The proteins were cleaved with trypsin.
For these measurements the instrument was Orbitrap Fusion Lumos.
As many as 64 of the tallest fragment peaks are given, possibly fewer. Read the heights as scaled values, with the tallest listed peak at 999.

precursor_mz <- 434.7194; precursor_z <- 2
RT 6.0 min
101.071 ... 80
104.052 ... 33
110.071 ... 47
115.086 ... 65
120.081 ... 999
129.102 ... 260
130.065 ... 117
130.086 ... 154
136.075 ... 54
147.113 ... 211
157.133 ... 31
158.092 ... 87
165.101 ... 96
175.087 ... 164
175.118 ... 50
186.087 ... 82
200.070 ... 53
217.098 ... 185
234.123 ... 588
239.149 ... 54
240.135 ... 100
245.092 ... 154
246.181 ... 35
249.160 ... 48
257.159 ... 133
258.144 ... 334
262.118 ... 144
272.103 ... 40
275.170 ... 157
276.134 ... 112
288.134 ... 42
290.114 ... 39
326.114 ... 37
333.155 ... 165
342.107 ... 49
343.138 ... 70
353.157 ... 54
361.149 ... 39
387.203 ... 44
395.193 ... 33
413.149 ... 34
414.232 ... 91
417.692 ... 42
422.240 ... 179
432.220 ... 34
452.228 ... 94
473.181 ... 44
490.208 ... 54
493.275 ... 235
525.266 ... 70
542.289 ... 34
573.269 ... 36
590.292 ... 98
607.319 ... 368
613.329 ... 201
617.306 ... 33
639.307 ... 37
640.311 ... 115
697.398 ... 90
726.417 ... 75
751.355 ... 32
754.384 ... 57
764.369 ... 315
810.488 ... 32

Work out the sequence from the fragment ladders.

The precursor is at m/z 434.7194, its charge is 2+, and its neutral mass is 867.424 Da.

Series: y; read from: C-terminus; start: water plus a proton (19.018):
y1 147.113: +128.095 = K
y2 275.170: +128.057 = Q
y3 422.240: +147.070 = F
y4 493.275: +71.035 = A
y5 607.319: +114.044 = N
y6 754.384: +147.065 = F
From: last y ion; to: whole peptide (MH+); difference: 114.05 = N

The peptide matched here is NFNAFQK; its mass is calculated as 867.424 Da.

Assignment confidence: 0.99
Identified fragments: immonium Q (101.071) | immonium F (120.081) | y1-H2O (129.102) | y1-NH3 (130.086) | y1 (147.113) | internal NA-CO (158.092) | internal NA (186.087) | a2 (234.123) | b2-NH3 (245.092) | y2-H2O (257.159) | y2-NH3 (258.144) | b2 (262.118) | y2 (275.170) | internal FQ (276.134) | internal FNA (333.155) | y3 (422.240) | y4 (493.275) | y5-NH3 (590.292) | y5 (607.319) | y6 (754.384)